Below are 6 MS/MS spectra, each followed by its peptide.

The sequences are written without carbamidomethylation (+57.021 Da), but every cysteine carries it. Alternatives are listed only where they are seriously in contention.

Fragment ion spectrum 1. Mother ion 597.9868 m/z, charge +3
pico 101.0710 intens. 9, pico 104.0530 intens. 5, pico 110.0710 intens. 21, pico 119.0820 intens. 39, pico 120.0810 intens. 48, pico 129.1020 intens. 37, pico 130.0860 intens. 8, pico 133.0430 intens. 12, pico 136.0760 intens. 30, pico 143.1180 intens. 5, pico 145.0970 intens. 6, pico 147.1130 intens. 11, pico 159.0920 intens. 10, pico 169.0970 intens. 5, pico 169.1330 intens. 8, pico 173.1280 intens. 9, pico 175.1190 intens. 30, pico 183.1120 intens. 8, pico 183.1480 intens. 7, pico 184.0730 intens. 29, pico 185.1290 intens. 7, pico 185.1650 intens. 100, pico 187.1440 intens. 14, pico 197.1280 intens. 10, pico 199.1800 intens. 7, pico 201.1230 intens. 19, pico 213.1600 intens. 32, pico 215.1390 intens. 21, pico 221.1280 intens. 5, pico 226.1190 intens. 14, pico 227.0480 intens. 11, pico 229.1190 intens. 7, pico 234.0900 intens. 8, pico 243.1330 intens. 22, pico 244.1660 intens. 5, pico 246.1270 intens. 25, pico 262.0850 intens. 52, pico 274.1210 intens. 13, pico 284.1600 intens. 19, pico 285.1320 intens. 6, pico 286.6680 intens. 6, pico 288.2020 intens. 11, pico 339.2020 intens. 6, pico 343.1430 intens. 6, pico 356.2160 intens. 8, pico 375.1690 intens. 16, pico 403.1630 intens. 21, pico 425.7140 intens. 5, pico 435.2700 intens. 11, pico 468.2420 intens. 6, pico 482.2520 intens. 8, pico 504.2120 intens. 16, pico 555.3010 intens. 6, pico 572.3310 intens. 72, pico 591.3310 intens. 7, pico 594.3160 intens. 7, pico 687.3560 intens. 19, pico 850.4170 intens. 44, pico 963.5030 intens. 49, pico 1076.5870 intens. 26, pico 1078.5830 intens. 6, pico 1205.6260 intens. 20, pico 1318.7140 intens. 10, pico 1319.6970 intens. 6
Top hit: IVTCLEILYDHFLR, near certain, 99%
Molecular formula: C83H130N20O22S; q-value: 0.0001; Organism: Neurospora crassa; Measured neutral mass: 1790.939 Da
Peaks accounted for:
110.0710: immonium H
120.0810: immonium F
133.0430: immonium C(cam)
136.0760: immonium Y
173.1280: internal-VT-28
175.1190: y1
183.1120: internal-VT-18
185.1650: a2
201.1230: internal-VT
213.1600: b2
215.1390: internal-LE-28
234.0900: internal-TC-28
243.1330: internal-LE
246.1270: internal-CL-28
262.0850: internal-TC
274.1210: internal-CL
285.1320: internal-HF
286.6680: y4^2
288.2020: y2
356.2160: internal-LEI
375.1690: internal-TCL
403.1630: internal-CLE
425.7140: y6^2
435.2700: y3
482.2520: y7^2
504.2120: internal-TCLE
555.3010: y4-17
572.3310: y4
594.3160: y9-18^2
687.3560: y5
850.4170: y6
963.5030: y7
1076.5870: y8
1205.6260: y9
1318.7140: y10

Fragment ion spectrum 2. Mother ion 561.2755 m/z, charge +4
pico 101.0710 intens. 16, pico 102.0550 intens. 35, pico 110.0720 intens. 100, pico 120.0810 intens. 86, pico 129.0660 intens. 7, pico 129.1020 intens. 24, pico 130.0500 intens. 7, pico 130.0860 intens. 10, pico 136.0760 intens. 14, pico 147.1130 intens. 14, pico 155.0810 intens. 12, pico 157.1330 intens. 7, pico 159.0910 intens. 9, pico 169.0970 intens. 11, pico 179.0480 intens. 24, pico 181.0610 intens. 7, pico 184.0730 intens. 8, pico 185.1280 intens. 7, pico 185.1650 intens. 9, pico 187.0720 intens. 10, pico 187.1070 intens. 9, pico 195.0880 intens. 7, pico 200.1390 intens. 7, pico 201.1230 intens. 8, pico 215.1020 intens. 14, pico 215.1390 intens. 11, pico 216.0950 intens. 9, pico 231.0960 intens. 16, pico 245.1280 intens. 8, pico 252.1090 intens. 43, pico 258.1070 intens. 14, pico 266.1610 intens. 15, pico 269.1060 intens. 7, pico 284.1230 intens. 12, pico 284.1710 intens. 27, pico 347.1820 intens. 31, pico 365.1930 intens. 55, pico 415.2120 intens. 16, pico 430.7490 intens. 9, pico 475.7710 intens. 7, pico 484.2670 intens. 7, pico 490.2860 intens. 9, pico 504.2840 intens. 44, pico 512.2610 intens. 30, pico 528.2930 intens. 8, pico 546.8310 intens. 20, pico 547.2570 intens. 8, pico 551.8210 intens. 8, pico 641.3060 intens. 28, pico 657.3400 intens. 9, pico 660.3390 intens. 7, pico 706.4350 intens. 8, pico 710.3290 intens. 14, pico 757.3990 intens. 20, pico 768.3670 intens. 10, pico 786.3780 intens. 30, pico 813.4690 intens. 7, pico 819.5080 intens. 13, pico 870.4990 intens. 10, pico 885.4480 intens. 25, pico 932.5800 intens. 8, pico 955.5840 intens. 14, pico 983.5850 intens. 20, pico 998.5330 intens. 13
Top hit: HNIFESSQATELVEELMHK, near certain, 99%
Molecular formula: C97H152N26O33S; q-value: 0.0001; Organism: Neurospora crassa; Measured neutral mass: 2241.073 Da
Peaks accounted for:
101.0710: immonium Q
102.0550: immonium E
110.0720: immonium H
120.0810: immonium F
129.1020: y1-18
130.0860: y1-17
147.1130: y1
231.0960: internal-TE
252.1090: b2
266.1610: y2-18
269.1060: internal-MH
284.1710: y2
347.1820: b3-18
365.1930: b3
415.2120: y3
484.2670: a4
512.2610: b4
528.2930: y4
641.3060: b5
657.3400: y5
710.3290: b6-18
768.3670: y6-18
786.3780: y6
885.4480: y7
998.5330: y8

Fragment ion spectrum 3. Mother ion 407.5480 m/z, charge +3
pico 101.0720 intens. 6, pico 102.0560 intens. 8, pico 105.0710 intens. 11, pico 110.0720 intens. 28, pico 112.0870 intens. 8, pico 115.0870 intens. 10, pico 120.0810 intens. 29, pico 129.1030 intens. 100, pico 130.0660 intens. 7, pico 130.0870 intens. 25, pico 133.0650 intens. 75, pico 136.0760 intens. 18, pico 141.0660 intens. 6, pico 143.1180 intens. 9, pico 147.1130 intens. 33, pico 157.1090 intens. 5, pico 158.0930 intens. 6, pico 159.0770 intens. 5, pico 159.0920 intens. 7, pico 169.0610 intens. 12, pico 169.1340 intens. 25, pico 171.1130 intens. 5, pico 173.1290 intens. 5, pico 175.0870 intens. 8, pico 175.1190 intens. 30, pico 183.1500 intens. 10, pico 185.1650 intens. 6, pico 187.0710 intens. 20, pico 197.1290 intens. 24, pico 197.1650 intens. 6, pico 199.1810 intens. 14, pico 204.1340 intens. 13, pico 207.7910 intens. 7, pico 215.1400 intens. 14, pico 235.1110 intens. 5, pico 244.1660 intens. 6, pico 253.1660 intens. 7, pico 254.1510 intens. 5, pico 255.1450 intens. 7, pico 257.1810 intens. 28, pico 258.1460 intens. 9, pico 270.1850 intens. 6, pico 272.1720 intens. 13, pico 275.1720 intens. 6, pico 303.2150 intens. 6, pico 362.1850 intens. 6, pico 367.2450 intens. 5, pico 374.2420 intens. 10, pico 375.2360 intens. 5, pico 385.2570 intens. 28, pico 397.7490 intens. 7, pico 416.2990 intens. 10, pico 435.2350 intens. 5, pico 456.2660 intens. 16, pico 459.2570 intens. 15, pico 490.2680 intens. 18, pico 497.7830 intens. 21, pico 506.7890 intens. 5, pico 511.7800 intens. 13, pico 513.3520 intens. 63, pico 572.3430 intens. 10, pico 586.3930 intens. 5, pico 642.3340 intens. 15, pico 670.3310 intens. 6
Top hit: KT[Phospho]IRPWSPR, very likely, 85%
Molecular formula: C52H86N17O15P; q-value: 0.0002; Organism: Neurospora crassa; Measured neutral mass: 1219.622 Da
Peaks accounted for:
112.0870: immonium R-17
157.1090: y1-18
158.0930: y1-17
159.0920: immonium W
175.1190: y1
255.1450: y2-17
272.1720: y2
456.2660: y7^2
497.7830: y8-98^2
642.3340: y5

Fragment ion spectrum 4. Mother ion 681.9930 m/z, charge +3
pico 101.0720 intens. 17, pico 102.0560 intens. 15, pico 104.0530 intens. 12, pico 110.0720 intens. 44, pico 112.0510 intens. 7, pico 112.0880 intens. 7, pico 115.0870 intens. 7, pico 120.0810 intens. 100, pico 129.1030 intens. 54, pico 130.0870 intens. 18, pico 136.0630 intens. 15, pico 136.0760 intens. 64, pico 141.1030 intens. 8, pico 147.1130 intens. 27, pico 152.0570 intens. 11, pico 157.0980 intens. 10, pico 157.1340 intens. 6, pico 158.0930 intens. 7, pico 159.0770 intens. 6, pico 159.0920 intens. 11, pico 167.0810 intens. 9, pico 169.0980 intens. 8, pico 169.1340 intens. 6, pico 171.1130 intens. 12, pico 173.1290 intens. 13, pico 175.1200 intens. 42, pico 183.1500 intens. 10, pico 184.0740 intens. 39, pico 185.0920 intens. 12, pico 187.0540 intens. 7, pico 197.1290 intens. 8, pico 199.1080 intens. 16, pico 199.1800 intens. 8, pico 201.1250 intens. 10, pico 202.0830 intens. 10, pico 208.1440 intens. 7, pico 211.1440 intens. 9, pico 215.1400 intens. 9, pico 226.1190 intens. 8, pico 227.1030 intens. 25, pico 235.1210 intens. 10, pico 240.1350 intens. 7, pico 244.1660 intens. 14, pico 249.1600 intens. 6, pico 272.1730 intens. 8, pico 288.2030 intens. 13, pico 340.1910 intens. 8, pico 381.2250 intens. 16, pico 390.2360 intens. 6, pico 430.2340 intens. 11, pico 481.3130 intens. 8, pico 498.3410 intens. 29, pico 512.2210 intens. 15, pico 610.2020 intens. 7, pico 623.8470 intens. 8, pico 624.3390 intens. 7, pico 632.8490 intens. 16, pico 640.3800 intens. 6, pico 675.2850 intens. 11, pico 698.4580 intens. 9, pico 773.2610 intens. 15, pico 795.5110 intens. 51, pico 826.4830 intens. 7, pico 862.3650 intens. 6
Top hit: RGNS[Phospho]DYFSNQPSLPLIR, very likely, 90%
Molecular formula: C86H135N26O30P; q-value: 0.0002; Organism: Neurospora crassa; Measured neutral mass: 2042.957 Da
Peaks accounted for:
101.0720: immonium Q
112.0880: immonium R-17
120.0810: immonium F
136.0760: immonium Y
158.0930: y1-17
175.1200: y1
288.2030: y2
481.3130: y4-17
498.3410: y4
512.2210: b5-98
610.2020: b5
675.2850: b6-98
698.4580: y6
773.2610: b6
795.5110: y7

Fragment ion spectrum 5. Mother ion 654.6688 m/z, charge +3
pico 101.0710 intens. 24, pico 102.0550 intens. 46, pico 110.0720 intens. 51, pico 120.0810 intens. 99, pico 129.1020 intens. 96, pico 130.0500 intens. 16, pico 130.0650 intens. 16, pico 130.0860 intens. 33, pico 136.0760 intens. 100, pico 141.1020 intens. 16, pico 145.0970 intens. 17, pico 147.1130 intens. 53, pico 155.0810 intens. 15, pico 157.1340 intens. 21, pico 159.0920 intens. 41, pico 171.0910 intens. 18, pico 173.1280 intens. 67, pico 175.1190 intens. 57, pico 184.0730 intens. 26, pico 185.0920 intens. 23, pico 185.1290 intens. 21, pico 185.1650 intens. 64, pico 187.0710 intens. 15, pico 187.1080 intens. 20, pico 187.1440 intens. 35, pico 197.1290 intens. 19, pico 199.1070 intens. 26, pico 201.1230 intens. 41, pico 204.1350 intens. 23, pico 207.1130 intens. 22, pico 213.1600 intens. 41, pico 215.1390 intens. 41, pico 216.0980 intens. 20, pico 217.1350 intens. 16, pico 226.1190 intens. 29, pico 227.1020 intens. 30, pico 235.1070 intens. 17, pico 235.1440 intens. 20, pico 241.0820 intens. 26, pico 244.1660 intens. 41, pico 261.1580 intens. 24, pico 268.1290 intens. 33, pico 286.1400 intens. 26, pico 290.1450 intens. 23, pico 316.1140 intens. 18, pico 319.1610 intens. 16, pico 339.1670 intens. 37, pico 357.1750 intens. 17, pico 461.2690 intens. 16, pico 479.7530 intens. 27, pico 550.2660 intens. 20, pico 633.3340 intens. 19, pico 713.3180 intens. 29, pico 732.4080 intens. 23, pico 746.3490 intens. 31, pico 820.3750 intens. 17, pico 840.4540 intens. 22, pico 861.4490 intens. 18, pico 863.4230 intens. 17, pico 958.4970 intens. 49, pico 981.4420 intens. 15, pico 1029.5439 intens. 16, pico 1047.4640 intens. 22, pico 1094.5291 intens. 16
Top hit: DKDFLNSIAPEVSHYVK, very likely, 90%
Molecular formula: C89H136N22O28; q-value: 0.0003; Organism: Neurospora crassa; Measured neutral mass: 1960.985 Da
Peaks accounted for:
102.0550: immonium E
110.0720: immonium H
120.0810: immonium F
129.1020: y1-18
130.0860: y1-17
136.0760: immonium Y
147.1130: y1
226.1190: b2-18
227.1020: b2-17
479.7530: y8^2
550.2660: internal-PEVSH
633.3340: y5
732.4080: y6
820.3750: b7
861.4490: y7
958.4970: y8
1029.5439: y9

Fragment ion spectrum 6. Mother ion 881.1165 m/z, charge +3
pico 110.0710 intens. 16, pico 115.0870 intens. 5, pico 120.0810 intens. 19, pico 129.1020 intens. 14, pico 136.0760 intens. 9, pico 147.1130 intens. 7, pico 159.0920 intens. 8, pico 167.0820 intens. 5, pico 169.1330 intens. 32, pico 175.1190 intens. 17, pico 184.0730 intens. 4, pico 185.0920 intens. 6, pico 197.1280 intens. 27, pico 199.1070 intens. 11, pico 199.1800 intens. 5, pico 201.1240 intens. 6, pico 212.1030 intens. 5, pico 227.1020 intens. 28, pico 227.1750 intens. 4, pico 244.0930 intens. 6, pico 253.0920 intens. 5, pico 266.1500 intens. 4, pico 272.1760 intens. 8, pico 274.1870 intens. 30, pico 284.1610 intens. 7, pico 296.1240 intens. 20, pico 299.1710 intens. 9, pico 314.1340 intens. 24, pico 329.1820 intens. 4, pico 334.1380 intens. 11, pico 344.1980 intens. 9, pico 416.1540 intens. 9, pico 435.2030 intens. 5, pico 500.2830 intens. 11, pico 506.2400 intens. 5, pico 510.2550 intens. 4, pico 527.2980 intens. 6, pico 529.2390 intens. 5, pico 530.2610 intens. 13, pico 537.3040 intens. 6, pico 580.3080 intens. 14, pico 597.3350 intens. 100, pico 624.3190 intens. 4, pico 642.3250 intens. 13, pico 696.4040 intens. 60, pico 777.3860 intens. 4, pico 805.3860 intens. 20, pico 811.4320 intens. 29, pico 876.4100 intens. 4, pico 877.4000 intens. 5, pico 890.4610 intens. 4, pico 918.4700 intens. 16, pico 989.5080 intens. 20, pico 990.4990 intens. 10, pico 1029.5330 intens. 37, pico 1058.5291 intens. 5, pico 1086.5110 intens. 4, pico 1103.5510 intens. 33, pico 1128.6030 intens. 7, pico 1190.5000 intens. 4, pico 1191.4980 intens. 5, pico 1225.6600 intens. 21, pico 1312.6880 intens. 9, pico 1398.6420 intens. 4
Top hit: LLYHDYLANPESPVFADVPPEVR, near certain, 99%
Molecular formula: C123H181N29O36; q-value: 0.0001; Organism: Neurospora crassa; Measured neutral mass: 2640.328 Da
Peaks accounted for:
110.0710: immonium H
120.0810: immonium F
136.0760: immonium Y
167.0820: internal-SP-18
169.1330: internal-PV-28
175.1190: y1
185.0920: internal-SP
197.1280: internal-PV
199.1070: internal-PE-28
199.1800: a2
212.1030: internal-NP
227.1020: internal-PE
227.1750: b2
253.0920: internal-HD
266.1500: internal-SPV-18
274.1870: y2
284.1610: internal-SPV
296.1240: internal-PES-18
299.1710: y5^2
314.1340: internal-PES
334.1380: internal-FAD
344.1980: internal-PVF
416.1540: internal-YHD
500.2830: y4
510.2550: internal-PESPV
527.2980: b4
529.2390: internal-LYHD
530.2610: internal-PVFAD
580.3080: y5-17
597.3350: y5
624.3190: b5-18
642.3250: b5
696.4040: y6
805.3860: b6
811.4320: y7
918.4700: b7
989.5080: b8
1029.5330: y9
1103.5510: b9
1128.6030: y10
1225.6600: y11
1312.6880: y12

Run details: This one is from Neurospora crassa. The enzyme used for digestion was trypsin. The data come from Q Exactive.